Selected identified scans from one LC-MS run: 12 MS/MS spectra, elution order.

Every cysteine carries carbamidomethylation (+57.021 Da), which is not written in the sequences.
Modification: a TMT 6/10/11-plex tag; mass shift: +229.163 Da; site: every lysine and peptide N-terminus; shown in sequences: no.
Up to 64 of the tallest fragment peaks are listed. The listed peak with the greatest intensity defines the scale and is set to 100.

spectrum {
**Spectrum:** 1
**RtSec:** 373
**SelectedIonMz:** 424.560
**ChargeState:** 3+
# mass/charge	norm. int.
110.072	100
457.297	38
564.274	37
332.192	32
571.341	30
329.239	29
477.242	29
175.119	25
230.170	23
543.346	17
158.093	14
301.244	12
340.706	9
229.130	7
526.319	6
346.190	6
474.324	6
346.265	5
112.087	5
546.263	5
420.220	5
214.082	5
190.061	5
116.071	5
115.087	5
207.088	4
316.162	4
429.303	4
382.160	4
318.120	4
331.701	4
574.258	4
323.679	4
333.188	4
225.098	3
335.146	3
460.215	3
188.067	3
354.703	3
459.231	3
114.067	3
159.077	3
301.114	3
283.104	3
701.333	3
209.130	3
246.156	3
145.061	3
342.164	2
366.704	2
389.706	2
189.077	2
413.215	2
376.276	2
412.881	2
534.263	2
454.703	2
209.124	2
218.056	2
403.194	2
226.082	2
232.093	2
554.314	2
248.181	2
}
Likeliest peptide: VQNHSGSSAR, probability 0.99
Fragment annotation:
- y1, 175.119
- y2, 246.156
- y3, 333.188
- y4, 420.220
- y5, 477.242
- y6, 564.274
- y7, 701.333
- b1, 329.239
- b2, 457.297
- b3, 571.341
- b4 2+, 354.703
- y1-NH3, 158.093
- y2-NH3, 229.130
- y3-NH3, 316.162
- y4-NH3, 403.194
- y5-H2O, 459.231
- y5-NH3, 460.215
- y6-H2O, 546.263
- y7-H2O 2+, 342.164
- b3-NH3, 554.314
- b4-NH3 2+, 346.190
- b5-NH3 2+, 389.706
- a1, 301.244
- a2, 429.303
- a3, 543.346
- int SG, 145.061
- int SA, 159.077
- int HS-H2O, 207.088
- int SGS-H2O, 214.082
- int HS, 225.098
- int SGS, 232.093
- immonium H, 110.072
- immonium R-NH3, 112.087
- intact tag, 230.170

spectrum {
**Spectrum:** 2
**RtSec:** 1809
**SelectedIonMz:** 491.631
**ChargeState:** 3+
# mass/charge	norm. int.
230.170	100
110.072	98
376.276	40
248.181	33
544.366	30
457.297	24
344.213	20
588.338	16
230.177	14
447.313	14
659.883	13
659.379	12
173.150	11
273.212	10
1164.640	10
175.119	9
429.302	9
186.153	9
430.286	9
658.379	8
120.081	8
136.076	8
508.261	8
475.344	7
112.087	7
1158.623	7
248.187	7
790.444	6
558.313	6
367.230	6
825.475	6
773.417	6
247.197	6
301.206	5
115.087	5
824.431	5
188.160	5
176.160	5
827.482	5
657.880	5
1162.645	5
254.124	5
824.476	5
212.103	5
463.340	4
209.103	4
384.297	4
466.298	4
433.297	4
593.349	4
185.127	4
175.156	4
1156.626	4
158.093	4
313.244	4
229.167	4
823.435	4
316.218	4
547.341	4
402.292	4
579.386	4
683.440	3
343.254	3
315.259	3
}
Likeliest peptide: NLMANRPAK, probability 0.99
Fragment annotation:
- y1, 376.276
- y2, 447.313
- y3, 544.366
- b1, 344.213
- b2, 457.297
- b3, 588.338
- b4, 659.379
- b5, 773.417
- y2-NH3, 430.286
- y4-NH3, 683.440
- a1, 316.218
- a2, 429.302
- immonium R-NH3, 112.087
- intact tag, 230.170

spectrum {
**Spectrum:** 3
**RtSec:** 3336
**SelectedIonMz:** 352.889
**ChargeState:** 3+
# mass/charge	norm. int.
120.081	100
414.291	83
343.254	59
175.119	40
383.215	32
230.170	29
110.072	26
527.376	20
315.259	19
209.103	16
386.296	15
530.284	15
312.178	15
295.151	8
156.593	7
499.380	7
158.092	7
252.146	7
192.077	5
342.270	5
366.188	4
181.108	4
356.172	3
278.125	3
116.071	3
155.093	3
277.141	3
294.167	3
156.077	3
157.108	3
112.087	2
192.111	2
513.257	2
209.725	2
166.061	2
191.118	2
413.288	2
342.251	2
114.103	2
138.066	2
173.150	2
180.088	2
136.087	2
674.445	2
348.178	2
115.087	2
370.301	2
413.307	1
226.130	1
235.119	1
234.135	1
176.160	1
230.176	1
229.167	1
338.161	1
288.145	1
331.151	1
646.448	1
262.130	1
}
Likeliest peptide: LALFAHR, probability 0.99
Fragment annotation:
- y1, 175.119
- y2, 312.178
- y2 2+, 156.593
- y3, 383.215
- y3 2+, 192.111
- y4, 530.284
- b1, 343.254
- b2, 414.291
- b3, 527.376
- b4, 674.445
- y1-H2O, 157.108
- y1-NH3, 158.092
- y2-H2O, 294.167
- y2-NH3, 295.151
- y3-NH3, 366.188
- y4-NH3, 513.257
- a1, 315.259
- a2, 386.296
- a3, 499.380
- a4, 646.448
- int AH-CO, 181.108
- int AH, 209.103
- int FAH, 356.172
- immonium H, 110.072
- immonium R-NH3, 112.087
- immonium F, 120.081
- intact tag, 230.170

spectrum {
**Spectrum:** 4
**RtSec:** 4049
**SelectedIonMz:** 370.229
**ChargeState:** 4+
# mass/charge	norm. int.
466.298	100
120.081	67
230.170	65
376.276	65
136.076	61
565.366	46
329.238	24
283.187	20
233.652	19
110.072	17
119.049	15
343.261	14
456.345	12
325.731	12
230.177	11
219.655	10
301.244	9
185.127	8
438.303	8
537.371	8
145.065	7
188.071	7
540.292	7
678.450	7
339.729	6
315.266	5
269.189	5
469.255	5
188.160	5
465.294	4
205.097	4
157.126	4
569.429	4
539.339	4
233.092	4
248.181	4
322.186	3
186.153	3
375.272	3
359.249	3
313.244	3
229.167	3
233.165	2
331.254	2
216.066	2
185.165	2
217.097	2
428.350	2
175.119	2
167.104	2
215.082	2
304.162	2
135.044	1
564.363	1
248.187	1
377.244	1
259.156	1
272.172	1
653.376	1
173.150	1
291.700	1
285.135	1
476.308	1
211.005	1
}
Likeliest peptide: VHVIFNYK, probability 0.99
Fragment annotation:
- y1, 376.276
- y2, 539.339
- y3, 653.376
- b1, 329.238
- b2, 466.298
- b2 2+, 233.652
- b3, 565.366
- b3 2+, 283.187
- b4, 678.450
- b4 2+, 339.729
- y1-NH3, 359.249
- a1, 301.244
- a2, 438.303
- a3, 537.371
- immonium H, 110.072
- immonium F, 120.081
- immonium Y, 136.076
- intact tag, 230.170

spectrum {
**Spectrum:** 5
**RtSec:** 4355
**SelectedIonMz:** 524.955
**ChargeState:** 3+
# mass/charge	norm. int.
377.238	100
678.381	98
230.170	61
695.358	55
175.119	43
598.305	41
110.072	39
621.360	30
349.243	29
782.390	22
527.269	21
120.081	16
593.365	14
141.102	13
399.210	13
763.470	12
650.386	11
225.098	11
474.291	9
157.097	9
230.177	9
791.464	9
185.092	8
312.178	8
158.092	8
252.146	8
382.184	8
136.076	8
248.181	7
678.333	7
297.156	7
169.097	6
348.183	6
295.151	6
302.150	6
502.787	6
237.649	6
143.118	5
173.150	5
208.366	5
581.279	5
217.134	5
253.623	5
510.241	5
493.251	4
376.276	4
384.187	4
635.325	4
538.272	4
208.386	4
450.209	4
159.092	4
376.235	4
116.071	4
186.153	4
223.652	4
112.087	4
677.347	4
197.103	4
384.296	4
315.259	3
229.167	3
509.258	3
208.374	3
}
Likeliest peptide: FPFGISPAQSHR, probability 0.99
Fragment annotation:
- y1, 175.119
- y2, 312.178
- y3, 399.210
- y4, 527.269
- y5, 598.305
- y6, 695.358
- y6 2+, 348.183
- y7, 782.390
- b1, 377.238
- b2, 474.291
- b3, 621.360
- b4, 678.381
- b5, 791.464
- y1-NH3, 158.092
- y2-NH3, 295.151
- y3-NH3, 382.184
- y4-H2O, 509.258
- y4-NH3, 510.241
- y5-NH3, 581.279
- y6-H2O, 677.347
- y6-NH3, 678.333
- a1, 349.243
- a3, 593.365
- a4, 650.386
- a5, 763.470
- int PA-CO, 141.102
- int SP-CO, 157.097
- int PA, 169.097
- int SP, 185.092
- int SH-CO, 197.103
- int SH, 225.098
- int PAQ, 297.156
- int PFG, 302.150
- int SPAQ, 384.187
- immonium H, 110.072
- immonium R-NH3, 112.087
- immonium F, 120.081
- intact tag, 230.170

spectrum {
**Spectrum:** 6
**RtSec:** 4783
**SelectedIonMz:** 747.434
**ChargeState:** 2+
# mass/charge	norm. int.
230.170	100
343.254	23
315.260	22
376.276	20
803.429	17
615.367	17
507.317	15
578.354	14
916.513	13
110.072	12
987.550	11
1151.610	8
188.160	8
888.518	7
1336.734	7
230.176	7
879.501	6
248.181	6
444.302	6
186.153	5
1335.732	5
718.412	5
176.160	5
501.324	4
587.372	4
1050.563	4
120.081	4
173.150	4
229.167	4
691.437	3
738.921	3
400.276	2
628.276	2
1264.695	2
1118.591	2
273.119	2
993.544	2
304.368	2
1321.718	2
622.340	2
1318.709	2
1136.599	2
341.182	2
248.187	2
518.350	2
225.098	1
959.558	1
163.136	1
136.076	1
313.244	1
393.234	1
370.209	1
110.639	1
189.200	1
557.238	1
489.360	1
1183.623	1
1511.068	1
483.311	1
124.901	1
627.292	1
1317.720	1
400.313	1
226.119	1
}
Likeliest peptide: ITGNMGLAMK, probability 0.99
Fragment annotation:
- y1, 376.276
- y2, 507.317
- y3, 578.354
- y4, 691.437
- y6, 879.501
- y7, 993.544
- y8, 1050.563
- y9, 1151.610
- b1, 343.254
- b2, 444.302
- b3, 501.324
- b4, 615.367
- b6, 803.429
- b7, 916.513
- b8, 987.550
- b9, 1118.591
- b3-H2O, 483.311
- a1, 315.260
- a4, 587.372
- a7, 888.518
- a8, 959.558
- prec-NH3 2+, 738.921
- int TGN, 273.119
- intact tag, 230.170

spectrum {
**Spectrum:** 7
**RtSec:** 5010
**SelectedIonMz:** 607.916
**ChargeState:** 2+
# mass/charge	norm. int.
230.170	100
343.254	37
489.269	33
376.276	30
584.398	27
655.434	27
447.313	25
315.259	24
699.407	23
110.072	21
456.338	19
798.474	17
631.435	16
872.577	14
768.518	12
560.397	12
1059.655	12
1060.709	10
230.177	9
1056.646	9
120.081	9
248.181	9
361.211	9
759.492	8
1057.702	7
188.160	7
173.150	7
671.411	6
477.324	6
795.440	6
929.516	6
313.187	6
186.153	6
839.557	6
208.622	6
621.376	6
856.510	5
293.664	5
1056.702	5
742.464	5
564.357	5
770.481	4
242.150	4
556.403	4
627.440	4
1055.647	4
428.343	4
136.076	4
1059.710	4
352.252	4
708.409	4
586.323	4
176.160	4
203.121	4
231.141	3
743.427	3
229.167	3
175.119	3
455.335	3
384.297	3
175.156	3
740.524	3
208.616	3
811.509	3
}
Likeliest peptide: LLQAIAK, probability 0.99
Fragment annotation:
- y1, 376.276
- y2, 447.313
- y3, 560.397
- y4, 631.435
- y5, 759.492
- y6, 872.577
- b1, 343.254
- b2, 456.338
- b3, 584.398
- b4, 655.434
- b5, 768.518
- b6, 839.557
- y5-NH3, 742.464
- a1, 315.259
- a2, 428.343
- a3, 556.403
- a4, 627.440
- a5, 740.524
- int LQA, 313.187
- intact tag, 230.170

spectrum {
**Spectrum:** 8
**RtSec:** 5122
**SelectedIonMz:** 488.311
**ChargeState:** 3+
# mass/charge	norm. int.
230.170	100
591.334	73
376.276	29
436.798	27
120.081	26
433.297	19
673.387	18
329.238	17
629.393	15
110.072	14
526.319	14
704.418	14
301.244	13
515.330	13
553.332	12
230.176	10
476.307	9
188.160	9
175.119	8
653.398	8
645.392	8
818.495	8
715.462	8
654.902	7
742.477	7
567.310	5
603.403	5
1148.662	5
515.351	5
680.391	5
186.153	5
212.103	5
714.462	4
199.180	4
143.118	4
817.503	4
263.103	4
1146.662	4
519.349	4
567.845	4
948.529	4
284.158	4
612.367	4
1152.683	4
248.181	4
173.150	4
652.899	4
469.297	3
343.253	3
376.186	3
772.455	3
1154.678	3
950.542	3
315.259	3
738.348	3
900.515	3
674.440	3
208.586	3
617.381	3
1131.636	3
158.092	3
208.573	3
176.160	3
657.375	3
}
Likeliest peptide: VFDLLNRK, probability 0.99
Fragment annotation:
- y1, 376.276
- y5 2+, 436.798
- y7 2+, 567.845
- b1, 329.238
- b2, 476.307
- b3, 591.334
- b4, 704.418
- b5, 817.503
- y2-NH3, 515.351
- y3-NH3, 629.393
- y4-NH3, 742.477
- a1, 301.244
- int FDL, 376.186
- immonium F, 120.081
- intact tag, 230.170

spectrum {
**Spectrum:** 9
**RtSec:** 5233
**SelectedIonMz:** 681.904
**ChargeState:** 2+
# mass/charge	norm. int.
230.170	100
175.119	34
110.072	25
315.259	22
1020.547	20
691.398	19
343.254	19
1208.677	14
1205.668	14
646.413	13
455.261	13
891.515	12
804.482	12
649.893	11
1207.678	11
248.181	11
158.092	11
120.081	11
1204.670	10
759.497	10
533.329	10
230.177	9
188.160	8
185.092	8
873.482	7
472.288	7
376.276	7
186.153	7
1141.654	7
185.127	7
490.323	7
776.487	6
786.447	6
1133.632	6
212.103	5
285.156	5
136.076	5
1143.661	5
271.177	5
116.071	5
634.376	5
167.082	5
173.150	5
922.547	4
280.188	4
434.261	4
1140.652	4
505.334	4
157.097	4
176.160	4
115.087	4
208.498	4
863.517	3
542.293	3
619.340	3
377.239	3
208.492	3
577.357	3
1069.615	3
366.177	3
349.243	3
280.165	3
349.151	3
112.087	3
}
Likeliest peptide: IFSGGLSPSLR, probability 0.99
Fragment annotation:
- y1, 175.119
- y4, 472.288
- y5 2+, 280.165
- y8, 786.447
- y9, 873.482
- y10, 1020.547
- b1, 343.254
- b2, 490.323
- b3, 577.357
- b4, 634.376
- b5, 691.398
- b6, 804.482
- b7, 891.515
- y1-NH3, 158.092
- y2-NH3, 271.177
- y4-NH3, 455.261
- y5-NH3, 542.293
- a1, 315.259
- a6, 776.487
- a7, 863.517
- int FSGG, 349.151
- immonium R-NH3, 112.087
- immonium F, 120.081
- intact tag, 230.170

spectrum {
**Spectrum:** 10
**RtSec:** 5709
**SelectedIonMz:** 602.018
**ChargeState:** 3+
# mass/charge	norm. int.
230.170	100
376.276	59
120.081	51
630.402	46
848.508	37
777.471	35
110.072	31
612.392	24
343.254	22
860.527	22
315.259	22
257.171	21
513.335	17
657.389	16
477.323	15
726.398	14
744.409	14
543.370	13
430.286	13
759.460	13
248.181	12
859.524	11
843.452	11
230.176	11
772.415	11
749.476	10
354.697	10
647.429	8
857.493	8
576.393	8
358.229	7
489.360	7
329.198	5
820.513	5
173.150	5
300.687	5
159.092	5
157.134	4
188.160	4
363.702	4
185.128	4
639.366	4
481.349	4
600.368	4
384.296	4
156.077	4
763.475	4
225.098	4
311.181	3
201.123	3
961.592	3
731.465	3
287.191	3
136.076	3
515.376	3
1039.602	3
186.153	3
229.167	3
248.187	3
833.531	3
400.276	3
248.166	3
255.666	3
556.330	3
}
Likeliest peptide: LSLSFALADGSHK, probability 0.99
Fragment annotation:
- y1, 376.276
- y2, 513.335
- y2 2+, 257.171
- y3, 600.368
- y3 2+, 300.687
- y4, 657.389
- y4 2+, 329.198
- y5, 772.415
- y6, 843.452
- b1, 343.254
- b2, 430.286
- b3, 543.370
- b4, 630.402
- b5, 777.471
- b6, 848.508
- b7, 961.592
- b4-H2O, 612.392
- b5-H2O, 759.460
- a1, 315.259
- a3, 515.376
- a5, 749.476
- a6, 820.513
- int AL-CO, 157.134
- int AL, 185.128
- int SL, 201.123
- int SH, 225.098
- immonium H, 110.072
- immonium F, 120.081
- intact tag, 230.170

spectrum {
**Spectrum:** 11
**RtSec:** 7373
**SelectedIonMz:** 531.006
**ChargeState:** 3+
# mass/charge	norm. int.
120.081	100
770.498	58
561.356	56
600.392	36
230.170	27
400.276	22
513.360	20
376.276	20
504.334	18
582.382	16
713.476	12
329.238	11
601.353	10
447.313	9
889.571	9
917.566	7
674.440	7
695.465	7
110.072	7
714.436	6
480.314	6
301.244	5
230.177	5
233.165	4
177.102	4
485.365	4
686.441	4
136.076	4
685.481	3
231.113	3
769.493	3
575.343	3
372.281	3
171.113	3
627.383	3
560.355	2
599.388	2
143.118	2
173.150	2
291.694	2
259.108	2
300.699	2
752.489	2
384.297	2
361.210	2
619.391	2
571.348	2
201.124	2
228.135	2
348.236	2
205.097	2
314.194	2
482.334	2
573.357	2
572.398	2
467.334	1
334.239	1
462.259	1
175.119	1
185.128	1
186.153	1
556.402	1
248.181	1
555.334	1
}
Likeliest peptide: VAISLGFLGGAK, probability 0.99
Fragment annotation:
- y1, 376.276
- y2, 447.313
- y3, 504.334
- y4, 561.356
- y5, 674.440
- b1, 329.238
- b2, 400.276
- b3, 513.360
- b4, 600.392
- b5, 713.476
- b6, 770.498
- b7, 917.566
- b4-H2O, 582.382
- b5-H2O, 695.465
- b6-H2O, 752.489
- a1, 301.244
- a2, 372.281
- a3, 485.365
- a4, 572.398
- a5, 685.481
- a7, 889.571
- int LG-CO, 143.118
- int LG, 171.113
- int GF-CO, 177.102
- int AI, 185.128
- int IS, 201.124
- int GF, 205.097
- int LGG, 228.135
- immonium F, 120.081
- intact tag, 230.170

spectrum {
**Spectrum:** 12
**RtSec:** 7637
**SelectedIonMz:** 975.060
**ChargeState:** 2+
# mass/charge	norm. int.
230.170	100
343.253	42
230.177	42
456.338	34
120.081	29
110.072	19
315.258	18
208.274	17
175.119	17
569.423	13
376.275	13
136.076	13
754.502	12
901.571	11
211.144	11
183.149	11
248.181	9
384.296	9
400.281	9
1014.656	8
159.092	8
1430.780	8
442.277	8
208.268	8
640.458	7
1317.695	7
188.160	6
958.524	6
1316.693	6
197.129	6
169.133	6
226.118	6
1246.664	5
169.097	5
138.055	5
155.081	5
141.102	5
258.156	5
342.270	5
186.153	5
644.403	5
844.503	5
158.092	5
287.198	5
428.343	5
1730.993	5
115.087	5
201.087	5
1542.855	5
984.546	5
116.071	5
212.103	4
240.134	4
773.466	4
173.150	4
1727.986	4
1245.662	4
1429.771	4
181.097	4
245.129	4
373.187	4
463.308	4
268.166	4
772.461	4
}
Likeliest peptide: ILLANFLAQTEALM(+15.99)R, probability 0.99
Fragment annotation:
- y1, 175.119
- b1, 343.253
- b2, 456.338
- b3, 569.423
- b4, 640.458
- b5, 754.502
- b6, 901.571
- b7, 1014.656
- y1-NH3, 158.092
- y2-CH4SO, 258.156
- y4-CH4SO, 442.277
- y9-CH4SO, 984.546
- y11-CH4SO, 1245.662
- y12-CH4SO, 1316.693
- y13-CH4SO, 1429.771
- y14-CH4SO, 1542.855
- a1, 315.258
- a2, 428.343
- immonium F, 120.081
- intact tag, 230.170
- y11-CH4SO iso1, 1246.664
- y12-CH4SO iso1, 1317.695

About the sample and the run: Organism(s): Homo sapiens. The sample: run type: fraction series; material: cells; fraction: 8. The digesting enzyme was trypsin. Setup: Q Exactive HF, HCD.